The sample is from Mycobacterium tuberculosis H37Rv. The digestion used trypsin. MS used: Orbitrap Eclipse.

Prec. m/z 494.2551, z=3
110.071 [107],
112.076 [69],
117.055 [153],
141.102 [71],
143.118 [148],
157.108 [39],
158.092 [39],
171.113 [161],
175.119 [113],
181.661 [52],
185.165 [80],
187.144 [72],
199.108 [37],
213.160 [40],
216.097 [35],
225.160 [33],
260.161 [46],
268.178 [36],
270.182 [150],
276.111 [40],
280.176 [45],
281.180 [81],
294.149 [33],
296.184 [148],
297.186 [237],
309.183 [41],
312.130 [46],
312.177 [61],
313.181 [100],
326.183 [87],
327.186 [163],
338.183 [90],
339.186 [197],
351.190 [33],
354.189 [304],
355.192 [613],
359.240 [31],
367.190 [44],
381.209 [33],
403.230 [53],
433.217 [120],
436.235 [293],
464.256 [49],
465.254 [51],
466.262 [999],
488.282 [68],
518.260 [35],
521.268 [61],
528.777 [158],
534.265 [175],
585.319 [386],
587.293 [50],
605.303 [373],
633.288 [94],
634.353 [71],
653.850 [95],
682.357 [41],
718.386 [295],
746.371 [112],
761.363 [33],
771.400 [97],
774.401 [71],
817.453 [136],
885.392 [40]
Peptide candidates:
- SSHLERPADEALR: 0.99
Mods: none | Chemical formula: C61H101N21O22 | Monoisotopic mass: 1479.7430 Da | Intensity explained: 19% | Backbone bonds with an ion: 8 of 12 | Protein match: Transcriptional regulatory protein TrcR (trcR, L7N689) | Neutral mass: 1479.743 Da
Peak identities: imm(H) (110.071), y1-H2O+ (157.108), y1-NH3+ (158.092), y1+ (175.119), b3+ (312.130), y3+ (359.240), y11+++ (436.235), y8++ (464.256), y4+ (488.282), y9++ (528.777), y10++ (585.319), y11++ (653.850), y7+ (771.400)
Likely interfering peptide: AVVIATGGSGR (2+), giving b2+ (171.113), b3+ (270.182), y5+ (433.217), y6+ (534.265), y7+ (605.303), y8+ (718.386), y9+ (817.453)